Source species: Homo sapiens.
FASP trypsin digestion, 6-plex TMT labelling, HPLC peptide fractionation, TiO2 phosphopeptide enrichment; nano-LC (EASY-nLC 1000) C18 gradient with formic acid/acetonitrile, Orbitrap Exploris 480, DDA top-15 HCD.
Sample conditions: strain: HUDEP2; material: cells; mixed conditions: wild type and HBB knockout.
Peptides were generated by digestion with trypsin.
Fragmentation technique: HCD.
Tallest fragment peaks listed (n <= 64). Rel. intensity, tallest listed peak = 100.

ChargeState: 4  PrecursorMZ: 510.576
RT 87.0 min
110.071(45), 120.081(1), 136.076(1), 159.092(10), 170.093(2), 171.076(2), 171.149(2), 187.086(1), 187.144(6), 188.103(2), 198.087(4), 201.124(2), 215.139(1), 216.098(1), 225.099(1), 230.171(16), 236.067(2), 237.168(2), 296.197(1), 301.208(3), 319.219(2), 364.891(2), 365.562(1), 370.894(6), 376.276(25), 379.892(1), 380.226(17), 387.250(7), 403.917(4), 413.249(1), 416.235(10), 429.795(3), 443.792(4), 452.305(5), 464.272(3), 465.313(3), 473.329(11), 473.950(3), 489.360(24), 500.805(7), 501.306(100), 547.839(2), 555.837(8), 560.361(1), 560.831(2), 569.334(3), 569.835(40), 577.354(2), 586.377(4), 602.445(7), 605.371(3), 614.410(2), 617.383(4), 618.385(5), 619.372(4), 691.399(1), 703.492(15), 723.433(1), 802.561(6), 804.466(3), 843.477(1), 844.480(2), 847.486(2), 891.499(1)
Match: [TMT6plex]-AN[Deamidated]K[TMT6plex]LDHVVTIIK[TMT6plex]
Confidence in the match: 99%
Mods: a TMT 6/10/11-plex tag on the N-terminus, deamidation on N2, a TMT 6/10/11-plex tag on K3 and a TMT 6/10/11-plex tag on K12; Chemical formula: C85[13C]12H166N19[15N]3O24; Cleavages seen: 11 of 11; Protein: Protein arginine N-methyltransferase 1 (PRMT1, Q99873); Protein positions: 132-143; Organism: Homo sapiens; Measured neutral mass: 2038.275 Da; Order not shown by the fragments: none
Assignments:
y1: 376.276
y2: 489.360
y3: 602.445
y4: 703.492
y5: 802.561
b1: 301.208
b2: 416.235
b3++: 387.250
b4++: 443.792
b5++: 501.306
b6++: 569.835
b6+++: 380.226
b7++: 619.372
b7+++: 413.249
b6-H2O++: 560.831
internal TI-CO: 187.144
internal VT: 201.124
internal TI: 215.139
internal N[Deamidated]K[TMT6plex]L: 586.377
internal K[TMT6plex]LDH: 723.433
immonium H: 110.071
intact tag: 230.171